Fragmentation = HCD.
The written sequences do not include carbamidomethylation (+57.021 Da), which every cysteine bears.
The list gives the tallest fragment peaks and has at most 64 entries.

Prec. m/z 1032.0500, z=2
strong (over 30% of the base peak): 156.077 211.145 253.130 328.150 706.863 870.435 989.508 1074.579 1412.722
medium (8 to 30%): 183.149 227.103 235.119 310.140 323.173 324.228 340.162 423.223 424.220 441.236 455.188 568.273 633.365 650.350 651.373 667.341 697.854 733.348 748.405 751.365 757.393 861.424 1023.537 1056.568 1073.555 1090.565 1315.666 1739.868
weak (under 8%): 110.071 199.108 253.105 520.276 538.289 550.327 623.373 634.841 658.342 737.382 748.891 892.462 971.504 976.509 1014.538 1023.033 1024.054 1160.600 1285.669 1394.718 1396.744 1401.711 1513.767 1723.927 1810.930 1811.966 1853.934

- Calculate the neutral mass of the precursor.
  With 1.00728 as the proton mass, (m/z − 1.00728) × 2 = 2062.085 Da.

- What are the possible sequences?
  #1 IPIPETPPQTPPQVLDSPH: 99%

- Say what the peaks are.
  706.863 y13++
989.508 y9
1412.722 y13
870.435 y16++
211.145 b2
253.130 y2
156.077 y1
328.150 internal-PET
1074.579 b10
651.373 b6
235.119 y2-H2O
1739.868 y16
340.162 y3
183.149 a2
455.188 y4
324.228 b3
633.365 b6-H2O
1315.666 y12
568.273 y5
227.103 internal-PE
757.393 y14++
650.350 internal-PPQVLD
1090.565 y10
310.140 internal-PET-H2O
1023.537 parent-NH3++
861.424 y16-H2O++
424.220 internal-TPPQ
441.236 internal-IPET
323.173 internal-PPQ
667.341 y6
697.854 y13-H2O++
1056.568 b10-H2O
892.462 y8
1513.767 y14
538.289 internal-PIPET
110.071 immonium H
1723.927 b16
1023.033 parent-H2O++
1394.718 y13-H2O
199.108 internal-TP
550.327 b5
658.342 y12++
971.504 y9-H2O
1396.744 b13

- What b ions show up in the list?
  b2, b3, b5, b6, b10, b13 and b16.

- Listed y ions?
  y1, y2, y3, y4, y5, y6, y8, y9, y10, y12, y13, y14 and y16.

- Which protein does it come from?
  Connector enhancer of kinase suppressor of ras 1 (CNKSR1, Q969H4), residues 284 to 302.

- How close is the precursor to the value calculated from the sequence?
  Calculated m/z: 1032.0440; error: +5.8 ppm.